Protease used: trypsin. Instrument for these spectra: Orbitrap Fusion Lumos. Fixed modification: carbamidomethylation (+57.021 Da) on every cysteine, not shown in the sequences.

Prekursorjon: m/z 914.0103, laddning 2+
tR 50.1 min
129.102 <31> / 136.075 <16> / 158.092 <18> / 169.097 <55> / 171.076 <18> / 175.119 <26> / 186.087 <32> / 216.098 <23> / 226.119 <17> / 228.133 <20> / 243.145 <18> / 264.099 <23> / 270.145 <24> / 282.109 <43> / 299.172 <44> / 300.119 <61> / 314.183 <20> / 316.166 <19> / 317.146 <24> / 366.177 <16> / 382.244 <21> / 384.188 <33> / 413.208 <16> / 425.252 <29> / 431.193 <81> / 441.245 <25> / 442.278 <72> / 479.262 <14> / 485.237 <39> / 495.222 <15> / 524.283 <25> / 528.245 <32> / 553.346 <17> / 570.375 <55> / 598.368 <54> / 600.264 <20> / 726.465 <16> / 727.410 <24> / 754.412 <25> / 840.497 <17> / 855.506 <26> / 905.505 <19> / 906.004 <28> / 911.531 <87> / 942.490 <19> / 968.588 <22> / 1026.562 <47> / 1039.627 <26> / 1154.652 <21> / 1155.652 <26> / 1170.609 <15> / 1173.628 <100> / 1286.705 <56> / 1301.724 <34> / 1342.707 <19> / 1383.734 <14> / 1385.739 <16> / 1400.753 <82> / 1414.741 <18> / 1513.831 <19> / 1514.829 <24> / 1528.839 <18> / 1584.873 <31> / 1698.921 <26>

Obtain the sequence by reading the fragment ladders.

With a charge of 2+, the precursor at m/z 914.0103 amounts to 1826.006 Da as a neutral molecule.

y series, C-terminal residue first, counted from water plus a proton (19.018):
y1 175.119: +156.101 = R
y(n) 442.278: +267.159 = an unassigned stretch
y(n) 598.368: +156.090 = a gap consistent with R, or G + V
y(n) 727.410: +129.042 = E
y(n) 840.497: +113.087 = L/I
y(n) 911.531: +71.034 = A
y(n) 1026.562: +115.031 = D
y(n) 1173.628: +147.066 = F
y(n) 1286.705: +113.077 = L/I
y(n) 1400.753: +114.048 = N
y(n) 1513.831: +113.078 = L/I
y(n) 1584.873: +71.042 = A
y(n) 1698.921: +114.048 = N
Mass difference, last y ion to MH+: 128.09 = K

b series (read from the N-terminus; start 1.007, a proton):
b2 243.145: +242.138 = a gap consistent with E + L/I, or K + N
b3 314.183: +71.038 = A
b(n) 1385.739: +1071.556 = an unassigned stretch

Reading, N- to C-terminus: KNALNLFDALE(156.090 Da)(267.159 Da)R (unresolved stretches are given as masses). I and L are not distinguished.

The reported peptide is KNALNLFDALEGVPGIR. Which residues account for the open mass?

156.090 Da is GV, whose residues add up to 156.090.
267.159 Da is PGI, whose residues add up to 267.158.
The whole peptide comes to 1826.005 Da, against 1826.006 measured.

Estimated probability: 99%
Peak labels: {"y1-NH3": 158.092, "y1": 175.119, "NA internal": 186.087, "b2-NH3": 226.119, "LN internal": 228.133, "b2": 243.145, "NAL internal": 299.172, "b3": 314.183, "y4-NH3": 425.252, "y4": 442.278, "b5-NH3": 524.283, "y6": 598.368, "y7": 727.410, "y8": 840.497, "precursor-NH3^2+": 905.505, "precursor-NH3^2+ isotope": 906.004, "y9": 911.531, "y10": 1026.562, "y11": 1173.628, "y12": 1286.705, "y13-NH3": 1383.734, "b13": 1385.739, "y13": 1400.753, "y14": 1513.831, "y14 isotope": 1514.829, "y15": 1584.873, "y16": 1698.921}